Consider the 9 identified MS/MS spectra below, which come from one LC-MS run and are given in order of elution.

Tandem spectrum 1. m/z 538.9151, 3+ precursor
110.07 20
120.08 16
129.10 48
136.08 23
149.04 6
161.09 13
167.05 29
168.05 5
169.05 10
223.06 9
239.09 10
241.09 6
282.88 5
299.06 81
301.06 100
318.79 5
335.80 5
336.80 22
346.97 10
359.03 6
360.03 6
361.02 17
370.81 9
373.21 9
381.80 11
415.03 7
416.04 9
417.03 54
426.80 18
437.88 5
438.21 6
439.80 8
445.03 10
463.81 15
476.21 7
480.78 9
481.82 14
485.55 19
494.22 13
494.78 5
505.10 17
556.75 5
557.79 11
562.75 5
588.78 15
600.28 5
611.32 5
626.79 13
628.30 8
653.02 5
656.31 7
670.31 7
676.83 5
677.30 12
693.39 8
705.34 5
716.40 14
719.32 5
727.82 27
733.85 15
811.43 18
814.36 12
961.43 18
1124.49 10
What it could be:
1. SDKYFHARGNYDAA, 0.90
Calculated mass: 1613.7223 Da
Explained intensity: 16%
Assignments:
- Imm-H, 110.07
- Imm-F, 120.08
- Imm-Y, 136.08
- y2, 161.09
- b4-18, 476.21
- b4, 494.22
- b10(2+), 588.78
- b11(2+), 670.31
- b12-17(2+), 719.32
- b12(2+), 727.82
Likely co-fragmented peptide: KKATYTISITHPKE [z=3] - y3 373.21, y5 611.32, b6 693.39, y7 811.43

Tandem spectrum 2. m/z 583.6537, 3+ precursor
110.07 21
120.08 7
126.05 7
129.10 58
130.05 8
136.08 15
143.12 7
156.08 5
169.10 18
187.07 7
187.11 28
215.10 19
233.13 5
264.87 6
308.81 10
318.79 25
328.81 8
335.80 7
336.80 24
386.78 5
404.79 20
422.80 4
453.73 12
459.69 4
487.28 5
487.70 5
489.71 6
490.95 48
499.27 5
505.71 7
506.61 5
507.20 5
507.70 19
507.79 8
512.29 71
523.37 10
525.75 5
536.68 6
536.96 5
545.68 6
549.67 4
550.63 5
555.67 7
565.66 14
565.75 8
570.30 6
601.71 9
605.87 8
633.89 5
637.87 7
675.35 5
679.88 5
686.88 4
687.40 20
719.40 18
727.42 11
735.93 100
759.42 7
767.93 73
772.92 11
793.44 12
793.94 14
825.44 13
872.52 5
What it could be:
1. VDPYM[Oxidation]RVAAKRLKEG, 0.90
Calculated mass: 1747.9403 Da
Explained intensity: 46%
Assignments:
- Imm-Y, 136.08
- y2-18, 187.07
- a2, 187.11
- b2, 215.10
- y13(3+), 512.29
- y14(3+), 550.63
- y11-64(2+), 605.87
- y11(2+), 637.87
- y12-64(2+), 687.40
- y12(2+), 719.40
- y13-64(2+), 735.93
- y13-17(2+), 759.42
- y13(2+), 767.93
- y14-64(2+), 793.44
- y14-64(2+)+i, 793.94
- y14(2+), 825.44
- y8, 872.52

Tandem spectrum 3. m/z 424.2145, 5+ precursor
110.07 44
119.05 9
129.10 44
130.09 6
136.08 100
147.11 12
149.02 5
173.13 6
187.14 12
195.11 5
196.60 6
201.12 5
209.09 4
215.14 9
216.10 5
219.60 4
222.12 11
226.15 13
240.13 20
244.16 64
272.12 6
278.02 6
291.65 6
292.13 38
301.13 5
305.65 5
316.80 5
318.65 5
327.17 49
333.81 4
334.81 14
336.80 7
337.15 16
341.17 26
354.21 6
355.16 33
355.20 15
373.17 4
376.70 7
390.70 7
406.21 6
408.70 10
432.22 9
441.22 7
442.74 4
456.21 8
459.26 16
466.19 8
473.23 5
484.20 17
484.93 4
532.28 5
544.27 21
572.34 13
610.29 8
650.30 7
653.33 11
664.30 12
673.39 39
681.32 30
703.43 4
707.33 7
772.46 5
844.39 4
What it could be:
1. EKDEYACRVNHVTLSQPK, 0.90
Calculated mass: 2116.0371 Da
Explained intensity: 56%
Assignments:
- Imm-H, 110.07
- y1-18, 129.10
- y1-17, 130.09
- Imm-Y, 136.08
- y1, 147.11
- int(VT-28), 173.13
- int(TL-28), 187.14
- int(VT), 201.12
- int(TL), 215.14
- int(SQ), 216.10
- y2-18, 226.15
- b2-18, 240.13
- y2, 244.16
- y3-18, 354.21
- b3-18, 355.16
- y3-17, 355.20
- b3, 373.17
- y4, 459.26
- int(CRVN), 473.23
- b4-18, 484.20
- y13(3+), 484.93
- y5, 572.34
- b11-18(2+), 664.30
- y6, 673.39
- y7, 772.46

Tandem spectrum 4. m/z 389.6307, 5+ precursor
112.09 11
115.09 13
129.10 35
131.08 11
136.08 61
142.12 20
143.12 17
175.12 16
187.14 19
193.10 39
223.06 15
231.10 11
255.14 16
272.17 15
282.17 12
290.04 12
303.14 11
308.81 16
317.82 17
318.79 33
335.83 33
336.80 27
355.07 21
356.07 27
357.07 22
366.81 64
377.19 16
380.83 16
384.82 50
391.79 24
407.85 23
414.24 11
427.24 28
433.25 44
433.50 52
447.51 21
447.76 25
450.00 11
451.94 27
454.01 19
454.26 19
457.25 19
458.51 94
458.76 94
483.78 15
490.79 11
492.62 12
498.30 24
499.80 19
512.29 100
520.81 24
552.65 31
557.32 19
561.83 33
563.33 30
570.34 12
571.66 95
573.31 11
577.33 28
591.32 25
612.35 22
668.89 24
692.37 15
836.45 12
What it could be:
1. ITGYRLTVGLTRRGQPR, 0.99
Calculated mass: 1943.1177 Da
Explained intensity: 35%
Assignments:
- Imm-R-17, 112.09
- Imm-Y, 136.08
- y1, 175.12
- a2, 187.14
- y2-17, 255.14
- y2, 272.17
- int(GYR), 377.19
- y11(3+), 414.24
- y7-17(2+), 427.24
- int(YRL), 433.25
- y12(3+), 451.94
- y4, 457.25
- y8-17(2+), 483.78
- y9-17(2+), 512.29
- y9(2+), 520.81
- y10-17(2+), 561.83
- a5, 563.33
- y10(2+), 570.34
- b5-18, 573.31
- y15(3+), 577.33
- b5, 591.32
- y11-17(2+), 612.35
- y12-17(2+), 668.89

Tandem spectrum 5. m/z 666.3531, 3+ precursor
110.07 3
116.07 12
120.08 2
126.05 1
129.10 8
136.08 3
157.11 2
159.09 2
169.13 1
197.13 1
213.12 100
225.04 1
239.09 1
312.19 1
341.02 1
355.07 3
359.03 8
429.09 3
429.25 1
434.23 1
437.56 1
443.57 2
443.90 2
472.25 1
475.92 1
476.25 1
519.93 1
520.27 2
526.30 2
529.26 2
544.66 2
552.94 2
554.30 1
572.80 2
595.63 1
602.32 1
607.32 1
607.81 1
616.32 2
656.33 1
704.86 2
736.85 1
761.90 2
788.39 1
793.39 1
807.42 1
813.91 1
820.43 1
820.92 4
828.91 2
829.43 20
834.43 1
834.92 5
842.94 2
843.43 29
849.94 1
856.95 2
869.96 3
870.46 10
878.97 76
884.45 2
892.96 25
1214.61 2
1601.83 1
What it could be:
1. RPKNMTPYRSPPPYVPP, 0.90
Calculated mass: 1996.0353 Da
Explained intensity: 51%
Assignments:
- y1, 116.07
- Imm-Y, 136.08
- int(VP-28), 169.13
- int(VP), 197.13
- y2, 213.12
- y3, 312.19
- int(PPPYV), 554.30
- b9(2+), 572.80
- b10-18(2+), 607.32
- b10-17(2+), 607.81
- b10(2+), 616.32
- b11-17(2+), 656.33
- b12-17(2+), 704.86
- b13(2+), 761.90
- b7-18, 807.42
- b14-18(2+), 834.43
- b14-17(2+), 834.92
- b14(2+), 843.43
- b15-17(2+), 884.45
- b15(2+), 892.96
- b10-17, 1214.61

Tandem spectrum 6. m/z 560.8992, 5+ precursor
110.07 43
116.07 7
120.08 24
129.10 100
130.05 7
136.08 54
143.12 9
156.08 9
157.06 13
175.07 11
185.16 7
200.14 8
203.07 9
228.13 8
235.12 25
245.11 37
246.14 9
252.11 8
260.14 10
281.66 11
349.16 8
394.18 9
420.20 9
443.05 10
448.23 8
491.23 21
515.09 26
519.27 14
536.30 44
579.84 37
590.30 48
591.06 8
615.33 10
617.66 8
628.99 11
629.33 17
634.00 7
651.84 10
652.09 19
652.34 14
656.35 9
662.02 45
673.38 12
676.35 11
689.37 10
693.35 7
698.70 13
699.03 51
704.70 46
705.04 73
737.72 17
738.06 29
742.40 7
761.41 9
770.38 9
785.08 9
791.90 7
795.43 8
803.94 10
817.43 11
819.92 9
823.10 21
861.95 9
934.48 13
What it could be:
1. VPHNAAVQVYDYREKRARVVFGPE, 0.90
Calculated mass: 2799.4569 Da
Explained intensity: 63%
Assignments:
- Imm-H, 110.07
- Imm-F, 120.08
- y1-18, 130.05
- Imm-Y, 136.08
- int(VQ-28), 200.14
- int(VQ), 228.13
- int(PH), 235.12
- y2, 245.11
- int(HN), 252.11
- b5(2+), 260.14
- int(PHN), 349.16
- int(HNAA), 394.18
- int(PHNA), 420.20
- b4, 448.23
- int(PHNAA), 491.23
- b5, 519.27
- y13(3+), 536.30
- y10(2+), 579.84
- b6, 590.30
- y15(3+), 628.99
- y6-18, 629.33
- y16(3+), 662.02
- b7, 689.37
- y17(3+), 704.70
- y17(3+)+i, 705.04
- y18(3+), 737.72
- y18(3+)+i, 738.06
- y19(3+), 761.41
- y20(3+), 785.08
- y13-17(2+), 795.43
- y13(2+), 803.94
- b8, 817.43
- y21(3+), 823.10
- y15-17(2+), 934.48

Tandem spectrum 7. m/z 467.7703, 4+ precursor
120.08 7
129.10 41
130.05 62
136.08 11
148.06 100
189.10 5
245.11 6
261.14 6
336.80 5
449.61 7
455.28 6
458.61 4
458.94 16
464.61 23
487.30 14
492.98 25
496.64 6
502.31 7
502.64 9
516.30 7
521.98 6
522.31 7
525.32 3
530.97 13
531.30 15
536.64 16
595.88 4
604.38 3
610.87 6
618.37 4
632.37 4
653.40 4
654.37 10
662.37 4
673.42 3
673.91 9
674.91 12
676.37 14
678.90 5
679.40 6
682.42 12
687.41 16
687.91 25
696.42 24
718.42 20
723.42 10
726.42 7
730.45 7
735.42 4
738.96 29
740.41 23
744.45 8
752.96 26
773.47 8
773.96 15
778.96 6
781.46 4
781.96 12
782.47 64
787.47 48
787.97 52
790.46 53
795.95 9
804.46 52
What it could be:
1. KKLRVFVYRNSLCIE, 0.90
Calculated mass: 1867.0502 Da
Explained intensity: 43%
Assignments:
- Imm-F, 120.08
- b2(2+), 129.10
- y1-18, 130.05
- Imm-Y, 136.08
- y1, 148.06
- y2, 261.14
- b11(3+), 464.61
- b12(3+), 502.31
- b12(3+)+i, 502.64
- b13(3+), 536.64
- b9(2+), 595.88
- b11-18(2+), 687.41
- b11-17(2+), 687.91
- b11(2+), 696.42
- b12-17(2+), 744.45
- b12(2+), 752.96
- b13-17(2+), 795.95
- b13(2+), 804.46

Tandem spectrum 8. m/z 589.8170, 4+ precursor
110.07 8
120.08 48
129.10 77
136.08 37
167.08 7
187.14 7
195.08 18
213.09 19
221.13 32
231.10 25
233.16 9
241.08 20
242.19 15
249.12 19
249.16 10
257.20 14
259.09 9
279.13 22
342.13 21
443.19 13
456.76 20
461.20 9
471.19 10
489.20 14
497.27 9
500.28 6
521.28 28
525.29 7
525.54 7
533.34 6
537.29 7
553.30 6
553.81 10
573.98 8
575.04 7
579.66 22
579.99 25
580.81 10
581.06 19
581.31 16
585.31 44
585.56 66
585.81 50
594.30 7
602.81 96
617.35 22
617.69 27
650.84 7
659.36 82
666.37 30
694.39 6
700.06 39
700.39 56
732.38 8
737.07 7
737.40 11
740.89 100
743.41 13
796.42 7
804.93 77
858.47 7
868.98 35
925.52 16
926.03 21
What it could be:
1. EETFLKKYLYEIARRHPY, 0.99
Calculated mass: 2355.2376 Da
Explained intensity: 79%
Assignments:
- Imm-H, 110.07
- Imm-F, 120.08
- Imm-Y, 136.08
- int(TF-28), 221.13
- a2, 231.10
- b2-18, 241.08
- int(LK), 242.19
- int(TF), 249.12
- int(KK), 257.20
- b2, 259.09
- y2, 279.13
- b3-18, 342.13
- y7(2+), 456.76
- b4-18, 489.20
- y8(2+), 521.28
- y16(4+), 525.29
- y16(4+)+i, 525.54
- int(LKKY), 533.34
- y13(3+), 579.66
- y13(3+)+i, 579.99
- prec-18(4+), 585.31
- prec-17(4+), 585.56
- prec-17(4+)+i, 585.81
- y9-17(2+), 594.30
- y9(2+), 602.81
- y14(3+), 617.35
- y14(3+)+i, 617.69
- y10-17(2+), 650.84
- y10(2+), 659.36
- y15(3+), 666.37
- y16(3+), 700.06
- y16(3+)+i, 700.39
- y11-17(2+), 732.38
- y11(2+), 740.89
- y12-17(2+), 796.42
- y12(2+), 804.93
- b7-18, 858.47
- y13(2+), 868.98
- y14(2+), 925.52
- y14(2+)+i, 926.03

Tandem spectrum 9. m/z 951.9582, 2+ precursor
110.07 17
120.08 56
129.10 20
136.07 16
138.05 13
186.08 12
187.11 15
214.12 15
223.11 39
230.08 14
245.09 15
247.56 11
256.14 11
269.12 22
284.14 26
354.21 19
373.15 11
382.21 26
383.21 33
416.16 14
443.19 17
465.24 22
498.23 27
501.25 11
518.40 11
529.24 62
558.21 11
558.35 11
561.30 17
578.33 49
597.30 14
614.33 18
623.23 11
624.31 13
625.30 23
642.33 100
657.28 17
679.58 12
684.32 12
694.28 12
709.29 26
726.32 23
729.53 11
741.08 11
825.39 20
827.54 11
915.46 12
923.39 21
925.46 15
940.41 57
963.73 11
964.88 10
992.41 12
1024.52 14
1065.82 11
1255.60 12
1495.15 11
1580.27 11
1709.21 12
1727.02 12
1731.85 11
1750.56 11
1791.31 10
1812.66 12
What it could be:
1. M[Oxidation]PGNIIPWVDNNVDVFG, 0.90
Calculated mass: 1901.8982 Da
Explained intensity: 48%
Assignments:
- Imm-F, 120.08
- y2, 223.11
- b2, 245.09
- int(PGN), 269.12
- int(PGNI), 382.21
- int(PWV), 383.21
- b4, 416.16
- int(VDNN), 443.19
- b5-64, 465.24
- int(PWVD), 498.23
- a5, 501.25
- b5, 529.24
- b6-64, 578.33
- a6, 614.33
- b6-18, 624.31
- b6-17, 625.30
- b6, 642.33
- int(PWVDNN), 726.32
- b8, 925.46
- b9, 1024.52

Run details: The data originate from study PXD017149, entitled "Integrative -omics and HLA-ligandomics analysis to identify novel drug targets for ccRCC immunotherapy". The sample comes from Homo sapiens. Experimental condition: material: tumor tissue; clinical group: clear cell renal cell carcinoma; extract: HLA class II peptides (Tü39 and L243 immunoprecipitation). The samples were not digested with a protease. Recorded with HCD fragmentation (instrument: LTQ Orbitrap).